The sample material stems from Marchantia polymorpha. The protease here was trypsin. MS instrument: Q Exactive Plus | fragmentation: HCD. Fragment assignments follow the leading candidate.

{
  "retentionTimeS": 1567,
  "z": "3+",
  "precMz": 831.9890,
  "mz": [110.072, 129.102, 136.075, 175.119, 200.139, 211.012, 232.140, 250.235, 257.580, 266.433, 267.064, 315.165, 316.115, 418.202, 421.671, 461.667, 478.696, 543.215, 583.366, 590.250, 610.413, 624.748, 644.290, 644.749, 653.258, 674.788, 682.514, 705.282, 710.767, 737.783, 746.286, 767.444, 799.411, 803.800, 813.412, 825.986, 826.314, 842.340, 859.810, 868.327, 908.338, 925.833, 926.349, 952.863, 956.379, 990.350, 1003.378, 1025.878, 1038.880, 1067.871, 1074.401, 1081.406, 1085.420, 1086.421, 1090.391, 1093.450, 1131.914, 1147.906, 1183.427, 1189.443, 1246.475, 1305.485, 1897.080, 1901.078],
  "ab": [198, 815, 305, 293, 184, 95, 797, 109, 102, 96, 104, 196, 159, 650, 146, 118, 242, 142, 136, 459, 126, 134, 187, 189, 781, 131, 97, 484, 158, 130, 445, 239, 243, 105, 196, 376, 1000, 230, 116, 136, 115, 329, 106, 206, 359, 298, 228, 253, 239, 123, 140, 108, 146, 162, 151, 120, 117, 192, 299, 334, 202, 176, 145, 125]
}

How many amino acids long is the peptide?
Length: 23 residues.

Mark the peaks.
175.119 is y1 +R; 232.140 is y2 +G; 418.202 is y4 +GE; 590.250 is y6 +GD; 705.282 is y7 +D; 842.340 is y8 +H; 421.671 is y8^2; 956.379 is y9 +N; 478.696 is y9^2; 1085.420 is y10 +E; 543.215 is y10^2; 624.748 is y11^2 +Y; 1305.485 is y12 +G; 653.258 is y12^2; 710.767 is y13^2 +D; 746.286 is y14^2 +A; 803.800 is y15^2 +D; 868.327 is y16^2 +E; 925.833 is y17^2 +D; 990.350 is y18^2 +E; 1025.878 is y19^2 +A; 1090.391 is y20^2 +E; 1147.906 is y21^2 +D; 1183.427 is y22^2 +A; 200.139 is b2 +KA; 315.165 is b3 +D; 644.290 is b6 +EAE; 1003.378 is b9 +DED; 1074.401 is b10 +A; 1189.443 is b11 +D; 1246.475 is b12 +G; 952.863 is b17^2; 1038.880 is b19^2 +GD; 1131.914 is b21^2 +GE; 644.749 is y12-17^2; 737.783 is y14-17^2; 859.810 is y16-17^2; 1081.406 is y20-18^2; 825.986 is precursor-18^3; 826.314 is precursor-17^3; 316.115 is int ADE; 110.072 is immonium H; 136.075 is immonium Y; 1086.421 is y10 M+1

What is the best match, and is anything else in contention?
KADEAEDEDADGYENHDGDGEGR
Assignment confidence: 99%

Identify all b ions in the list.
b2, b3, b6, b9, b10, b11, b12, b17, b19 and b21.

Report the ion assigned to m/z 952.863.
m/z 952.863 is labelled b17^2, which refers to the first 17 residues (KADEAEDEDADGYENHD), charge 2+.

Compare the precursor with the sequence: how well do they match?
Theory gives m/z 831.9885; the error is then +0.6 ppm.